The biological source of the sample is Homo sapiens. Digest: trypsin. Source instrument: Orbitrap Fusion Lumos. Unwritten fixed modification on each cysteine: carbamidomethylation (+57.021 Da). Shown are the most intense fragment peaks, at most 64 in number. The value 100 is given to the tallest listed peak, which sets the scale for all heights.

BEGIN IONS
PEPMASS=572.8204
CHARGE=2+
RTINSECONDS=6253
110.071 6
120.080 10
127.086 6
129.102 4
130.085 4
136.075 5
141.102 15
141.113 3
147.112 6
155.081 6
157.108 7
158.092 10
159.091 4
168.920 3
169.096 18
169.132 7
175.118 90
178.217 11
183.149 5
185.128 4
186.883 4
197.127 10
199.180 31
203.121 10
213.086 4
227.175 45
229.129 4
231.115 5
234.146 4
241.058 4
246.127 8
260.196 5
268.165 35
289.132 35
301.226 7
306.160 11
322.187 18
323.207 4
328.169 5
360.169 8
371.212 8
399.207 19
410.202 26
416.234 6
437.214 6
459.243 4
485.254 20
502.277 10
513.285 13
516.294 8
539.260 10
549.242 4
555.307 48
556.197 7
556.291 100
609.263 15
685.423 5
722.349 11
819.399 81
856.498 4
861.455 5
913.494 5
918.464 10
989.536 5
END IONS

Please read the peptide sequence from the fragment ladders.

For precursor m/z 572.8204 and charge 2+: neutral mass 1143.626 Da.

With water plus a proton (19.018) as the starting point, the y ladder from the C-terminus reads:
y1 175.118: +156.100 = R
y2 322.187: +147.069 = F
y3 437.214: +115.027 = D
y5 609.263: +172.049 = a mass that would fit D + G
y6 722.349: +113.086 = L/I
y7 819.399: +97.050 = P
y8 918.464: +99.065 = V
Subtract the last y ion from the whole peptide (MH+): 226.17 = possibly L/I + L/I

Putting the steps together: [226.17 Da]VPL[172.049 Da]DFR. This is not a full sequence. Read L as L or I.

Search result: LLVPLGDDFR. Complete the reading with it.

LL accounts for the 226.17 gap (calc. 226.168).
GD accounts for the 172.049 gap (calc. 172.048).
Calculated mass 1143.629 Da; observed 1143.626 Da.

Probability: 0.99
Peak annotations: 175.118 -> y1, 322.187 -> y2, 437.214 -> y3, 609.263 -> y5, 722.349 -> y6, 819.399 -> y7, 410.202 -> y7²⁺, 918.464 -> y8, 227.175 -> b2, 157.108 -> y1-H2O, 158.092 -> y1-NH3, 199.180 -> a2, 268.165 -> internal PLG, 120.080 -> immonium F